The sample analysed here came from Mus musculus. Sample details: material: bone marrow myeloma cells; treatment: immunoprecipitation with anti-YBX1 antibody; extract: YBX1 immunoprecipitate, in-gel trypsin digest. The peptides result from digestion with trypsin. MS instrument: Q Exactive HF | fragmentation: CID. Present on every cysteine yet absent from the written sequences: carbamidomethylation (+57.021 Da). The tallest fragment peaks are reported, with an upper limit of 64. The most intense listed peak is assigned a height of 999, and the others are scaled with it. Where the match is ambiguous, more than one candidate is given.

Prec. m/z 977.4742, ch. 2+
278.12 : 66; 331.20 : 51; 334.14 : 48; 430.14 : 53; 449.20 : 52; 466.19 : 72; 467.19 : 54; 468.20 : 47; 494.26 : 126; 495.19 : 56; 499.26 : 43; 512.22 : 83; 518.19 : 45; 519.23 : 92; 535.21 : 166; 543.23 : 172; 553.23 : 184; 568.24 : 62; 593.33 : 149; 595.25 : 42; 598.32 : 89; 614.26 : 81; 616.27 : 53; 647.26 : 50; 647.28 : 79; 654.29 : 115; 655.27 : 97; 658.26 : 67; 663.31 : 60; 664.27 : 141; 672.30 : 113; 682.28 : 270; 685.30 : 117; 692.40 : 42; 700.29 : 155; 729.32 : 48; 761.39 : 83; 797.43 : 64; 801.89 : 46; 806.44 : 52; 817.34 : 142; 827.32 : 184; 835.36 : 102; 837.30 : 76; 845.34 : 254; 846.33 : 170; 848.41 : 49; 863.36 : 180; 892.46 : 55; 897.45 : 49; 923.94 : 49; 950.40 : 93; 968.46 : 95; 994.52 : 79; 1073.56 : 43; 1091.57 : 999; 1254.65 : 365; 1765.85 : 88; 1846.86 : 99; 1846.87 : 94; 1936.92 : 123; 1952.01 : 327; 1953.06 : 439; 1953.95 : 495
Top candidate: STYNSFYPTSNVVYSPK
Probability correct: 0.99
Elemental formula: C90H128N20O29; Theoretical neutral mass: 1952.9156 Da; Precursor error: +9.3 ppm; Neutral mass: 1952.934 Da; Residues whose order the peaks leave open: S1-T2, T9-S10, S15-K17
Ion assignments: y10 1091.57, y11 1254.65, b6-18 682.28, b7-18 845.34, b5 553.23, b7 863.36, b7-17 846.33, b5-18 535.21, b6 700.29, y5 593.33, y4 494.26, a6 672.30, a7 835.36, precursor-18(2+) 968.46, internal PTSNVV 598.32, y15 1765.85, internal YNSF 512.22, y9 994.52, b4 466.19, internal YPTS 449.20, y7 806.44, y3 331.20, b3-18 334.14, y14(2+) 801.89, y10-18 1073.56, y6 692.40